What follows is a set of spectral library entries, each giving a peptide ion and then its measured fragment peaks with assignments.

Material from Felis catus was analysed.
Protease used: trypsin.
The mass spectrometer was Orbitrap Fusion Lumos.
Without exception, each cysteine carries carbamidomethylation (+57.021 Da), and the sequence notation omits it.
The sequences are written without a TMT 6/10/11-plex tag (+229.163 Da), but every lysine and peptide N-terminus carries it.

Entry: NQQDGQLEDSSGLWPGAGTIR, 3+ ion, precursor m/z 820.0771
<pre>
102.055	0.040 [imm. E]
110.071	0.164
120.080	0.048
136.075	0.319
159.091	0.179 [imm. W]
175.118	0.194 [y(1)]
188.158	0.033
188.632	0.035
201.123	0.052
212.102	0.055
213.159	0.036
215.138	0.041
226.118	0.048 [internal PGA]
230.170	0.301 [tag ion]
243.133	0.051
244.092	0.048
245.076	0.044
248.180	0.073
249.158	0.040
250.118	0.036
251.148	0.042
257.247	0.035
283.103	0.035
320.124	0.192
326.262	0.033
333.186	0.036
336.196	0.041 [y(7)++]
338.135	0.073
339.165	0.070
341.145	0.034
343.254	0.044
344.212	0.057 [b(1)]
346.176	0.058
358.161	0.045 [internal LED]
366.175	0.037
376.275	0.307
385.396	0.034
393.232	0.064
446.272	0.046 [y(4)]
450.723	0.049
451.221	0.060
455.763	0.041
472.272	0.068 [b(2)]
473.328	0.066
474.232	0.040
495.263	0.038
502.228	0.074
506.317	0.045
507.262	0.063
513.363	0.043
517.307	0.054 [y(5)]
520.241	0.068
530.313	0.042
556.401	0.039
562.355	0.183
572.332	0.034 [a(3)]
574.329	0.114 [y(6)]
579.284	0.042
584.395	0.086
595.853	0.048
599.332	0.113
600.330	0.145 [b(3)]
619.397	0.047
643.397	0.116
654.360	0.044 [y(7)-NH3]
671.382	1.000 [y(7)]
683.462	0.144
691.395	0.091
715.356	0.194 [b(4)]
772.377	0.119 [b(5)]
788.477	0.440
796.550	0.089
805.435	0.094
844.474	0.065
857.460	0.373 [y(8)]
872.436	0.058 [y(17)++]
886.252	0.039
894.423	0.056
900.434	0.560 [b(6)]
902.492	0.790
910.518	0.061
918.463	0.050
928.529	0.055
957.557	0.048
970.545	0.053 [y(9)]
989.523	0.448
1013.515	0.190 [b(7)]
1027.572	0.199 [y(10)]
1028.562	0.058
1031.484	0.043
1102.609	0.143
1114.597	0.101 [y(11)]
1124.520	0.055
1142.561	0.075 [b(8)]
1189.638	0.191
1201.625	0.071 [y(12)]
1257.587	0.084 [b(9)]
1316.648	0.081 [y(13)]
1489.679	0.055
1520.760	0.045
</pre>
Est. probability: 99%

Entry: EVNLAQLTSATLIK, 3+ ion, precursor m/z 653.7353
<pre>
101.070	0.110 [imm. Q]
102.054	0.020 [imm. E]
110.071	0.079
120.080	0.125
133.042	0.031
135.855	0.019
136.075	0.080
141.102	0.018
142.086	0.027
159.075	0.020 [internal SA]
171.076	0.060
175.118	0.030
178.239	0.082
180.346	0.022
183.148	0.032
187.143	0.046 [internal LT-CO]
197.127	0.053 [internal LT-H2O]
199.722	0.026
200.102	0.071 [internal AQ]
201.122	0.023
213.086	0.019
215.138	0.049 [internal LT]
230.169	0.229 [tag ion]
242.112	0.059 [internal TSA-H2O]
242.149	0.038 [internal QL]
248.179	0.039
255.169	0.038
260.122	0.028 [internal TSA]
266.148	0.024
286.662	0.037
289.092	0.027
301.205	0.028
325.185	0.044
326.170	0.030
341.608	0.029
343.160	0.057
343.206	0.267
343.252	0.050
359.211	0.038 [b(1)]
367.227	0.027
376.274	0.772 [y(1)]
378.725	0.397
386.259	0.025
387.239	0.030
414.290	0.051
421.205	0.024
434.555	0.024
442.753	0.085
444.301	0.049
458.279	0.053 [b(2)]
466.296	0.027
489.358	1.000 [y(2)]
490.323	0.027
499.296	0.184
513.358	0.025
515.337	0.031
527.373	0.097
528.253	0.027
537.259	0.078
540.813	0.059
549.820	0.136
572.322	0.425 [b(3)]
575.326	0.063
577.351	0.050
579.377	0.049
584.330	0.079
602.441	0.308 [y(3)]
619.847	0.028
629.043	0.024
657.412	0.066 [a(4)]
685.406	0.651 [b(4)]
685.472	0.045 [y(4)-H2O]
690.435	0.120
703.489	0.338 [y(4)]
728.447	0.039 [a(5)]
750.377	0.030
756.442	0.648 [b(5)]
772.438	0.045
774.525	0.110 [y(5)]
784.472	0.037
843.543	0.059 [y(6)-H2O]
856.505	0.064 [a(6)]
861.557	0.165 [y(6)]
874.457	0.090
884.500	0.798 [b(6)]
889.449	0.030
890.449	0.037
913.436	0.039
914.519	0.035
915.512	0.041
944.593	0.076 [y(7)-H2O]
949.479	0.060
962.605	0.131 [y(7)]
997.584	0.173 [b(7)]
1000.549	0.050
1012.504	0.026
1057.678	0.035 [y(8)-H2O]
1075.684	0.026 [y(8)]
1098.630	0.056 [b(8)]
1339.746	0.028 [b(11)-H2O]
</pre>
Est. probability: 99%

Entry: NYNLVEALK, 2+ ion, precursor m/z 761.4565
<pre>
101.361	0.035
103.740	0.029
110.071	0.138
120.081	0.083
125.028	0.041
133.612	0.050
155.866	0.050
173.149	0.083
175.119	0.160
175.157	0.069
178.238	0.226
186.153	0.050
230.170	1.000 [tag ion]
236.968	0.064
248.181	0.167
260.915	0.058
271.359	0.057
273.212	0.069
276.974	0.058
283.104	0.085
290.079	0.067
316.218	0.112 [a(1)]
344.213	0.340 [b(1)]
345.198	0.324
350.177	0.061
376.277	0.475 [y(1)]
413.473	0.077
471.248	0.065
473.329	0.076
479.283	0.071 [a(2)]
489.363	0.151 [y(2)]
495.742	0.084
503.258	0.104
504.253	0.093
507.278	0.151 [b(2)]
523.349	0.118
560.399	0.202 [y(3)]
593.328	0.079 [a(3)]
609.310	0.424
621.322	0.423 [b(3)]
632.297	0.080
646.313	0.108
689.440	0.166 [y(4)]
690.447	0.229
706.410	0.153 [a(4)]
708.379	0.521
734.405	0.295 [b(4)]
746.502	0.065
752.950	0.221 [parent-NH3++]
753.447	0.492
765.492	0.094
779.416	0.249
788.512	0.126 [y(5)]
789.516	0.151
792.333	0.150
833.475	0.158 [b(5)]
834.478	0.207
878.579	0.101
893.460	0.261
902.601	0.097
921.377	0.126
962.514	0.186 [b(6)]
963.521	0.348
979.506	0.110
990.483	0.061
1007.504	0.259
1016.637	0.110
1026.631	0.091
1033.550	0.095 [b(7)]
1034.561	0.188
1050.420	0.498
1147.640	0.110
1163.507	0.293
1165.636	0.076
1178.690	0.291 [y(8)]
1293.732	0.213
1347.770	0.117
1349.754	0.085
1364.774	0.392
1365.775	0.556
</pre>
Est. probability: 99%

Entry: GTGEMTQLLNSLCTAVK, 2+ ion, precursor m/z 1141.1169
<pre>
102.573	0.039
107.072	0.033
112.903	0.031
125.096	0.039
125.669	0.039
133.207	0.048
143.116	0.039
150.118	0.046
151.013	0.045
156.808	0.044
161.834	0.050
172.706	0.049
184.412	0.044
186.152	0.076
225.350	0.054
230.169	0.789 [tag ion]
287.190	0.223 [b(1)]
360.244	0.074 [a(2)]
376.274	1.000 [y(1)]
388.238	0.156 [b(2)]
475.342	0.452 [y(2)]
492.803	0.059
546.307	0.150 [a(4)]
546.379	0.262 [y(3)]
574.301	0.532 [b(4)]
580.811	0.059
582.922	0.056
588.684	0.059
647.426	0.207 [y(4)]
677.344	0.096 [a(5)]
681.346	0.079
681.848	0.121
682.689	0.065
705.341	0.362 [b(5)]
778.394	0.130 [a(6)]
788.386	0.065
806.390	0.299 [b(6)]
807.456	0.326 [y(5)]
824.422	0.057
825.860	0.056
906.452	0.107 [a(7)]
916.435	0.094 [b(7)-H2O]
920.540	0.092 [y(6)]
934.447	0.704 [b(7)]
1004.256	0.061
1007.574	0.169 [y(7)]
1019.536	0.102 [a(8)]
1020.531	0.129 [a(8) isotope]
1047.530	0.570 [b(8)]
1080.104	0.071
1119.604	0.161
1121.613	0.274 [y(8)]
1124.097	0.061
1132.610	0.492 [parent-NH3++]
1160.615	0.322 [b(9)]
1234.694	0.187 [y(9)]
1274.653	0.100 [b(10)]
1275.662	0.233
1343.677	0.080 [b(11)-H2O]
1347.785	0.106 [y(10)]
1362.689	0.135
1475.791	0.120
1708.928	0.088
1807.878	0.082
</pre>
Est. probability: 99%

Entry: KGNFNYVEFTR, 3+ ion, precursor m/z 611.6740
<pre>
101.070	0.105
101.930	0.044
102.055	0.084 [imm. E]
104.479	0.050
106.394	0.055
109.201	0.053
110.071	0.275
110.073	0.045
110.074	0.046
120.080	0.549 [imm. F]
133.042	0.076
136.075	0.143 [imm. Y]
144.743	0.065
159.090	0.084
166.950	0.075
175.118	0.579 [y(1)]
176.160	0.103
181.949	0.089
187.437	0.090
212.102	0.139
215.485	0.089
230.169	0.801 [tag ion]
231.112	0.085
248.179	0.260
271.927	0.086
280.219	0.176
294.216	0.118 [b(1)++]
301.204	0.094
305.468	0.080
313.747	0.090
322.725	0.089 [b(2)++]
343.252	0.095
376.274	0.432
379.748	0.104 [b(3)++]
416.156	0.115
423.233	0.240 [y(3)]
439.285	0.276
442.321	0.270
453.282	0.184 [b(4)++]
486.284	0.653
489.355	0.146
504.330	0.104
510.304	0.531 [b(5)++]
529.314	0.099
552.275	0.177 [y(4)]
557.356	0.176
575.826	0.092
577.837	0.293
579.859	0.854
585.353	0.861
591.833	0.703 [b(6)++]
605.997	0.457 [parent-NH3+++]
640.861	0.107
641.368	0.316 [b(7)++]
651.343	0.172 [y(5)]
677.367	0.130
705.889	0.724 [b(8)++]
732.420	0.447
779.417	0.106 [b(9)++]
814.412	0.268 [y(6)]
821.432	0.109 [b(10)-NH3++]
827.300	0.097
829.936	0.128
831.431	0.201
833.470	0.210
837.939	0.333
838.439	1.000
852.457	0.097
986.220	0.115
1001.590	0.137 [b(5)-H2O]
1067.587	0.152
1518.750	0.144
</pre>
Est. probability: 99%

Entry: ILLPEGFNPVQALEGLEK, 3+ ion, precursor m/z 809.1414
<pre>
101.070	0.093 [imm. Q]
102.054	0.123 [imm. E]
104.052	0.316
108.704	0.077
111.794	0.085
113.672	0.081
120.080	0.767 [imm. F]
124.944	0.095
132.479	0.092
135.954	0.107
136.075	0.280
146.873	0.103
151.962	0.117
156.794	0.101
159.091	0.167
169.132	0.250
175.119	0.246
178.237	0.719
195.076	0.149
197.127	0.264
200.102	0.169
201.123	0.181
205.099	0.179
214.154	0.138
225.538	0.130
228.471	0.124
230.170	0.610 [tag ion]
243.108	0.189
258.107	0.217
258.160	0.153
259.179	0.138
261.384	0.134
266.559	0.130
284.124	0.137 [internal PEG]
325.185	0.342 [internal PVQ]
343.252	0.204 [b(1)]
368.150	0.147
372.149	0.131
376.275	0.875 [y(1)]
400.723	0.171
405.173	0.161
438.214	0.212
442.321	0.361
445.919	0.142
456.339	0.337 [b(2)]
468.443	0.145
498.800	0.148
505.317	0.542 [y(2)]
507.812	0.170
517.288	0.502
555.405	0.333
569.421	0.949 [b(3)]
618.401	0.263 [y(3)]
632.314	0.293
634.649	0.168
646.877	0.205
647.430	0.196
670.431	0.277
670.878	0.162
675.422	0.907 [y(4)]
722.095	0.150
731.381	0.511
754.932	0.285
757.468	0.188
795.513	0.227 [b(5)]
800.432	0.353
802.414	0.159
804.464	0.551 [y(5)]
814.486	0.366
830.448	0.421
851.400	0.208
851.536	0.165
852.535	0.296 [b(6)]
871.469	0.828 [y(14)-H2O++]
872.471	1.000
885.557	0.241
913.555	0.356
914.555	0.425
917.549	0.390 [y(6)]
961.482	0.175
984.552	0.512
985.557	0.604
988.585	0.176 [y(7)]
997.590	0.248
999.604	0.249 [b(7)]
1014.604	0.317
1048.524	0.441
1058.510	0.327
1099.626	0.224 [y(8)-NH3]
1113.647	0.971 [b(8)]
1116.635	0.288 [y(8)]
1177.567	0.194
1279.607	0.187
</pre>
Est. probability: 99%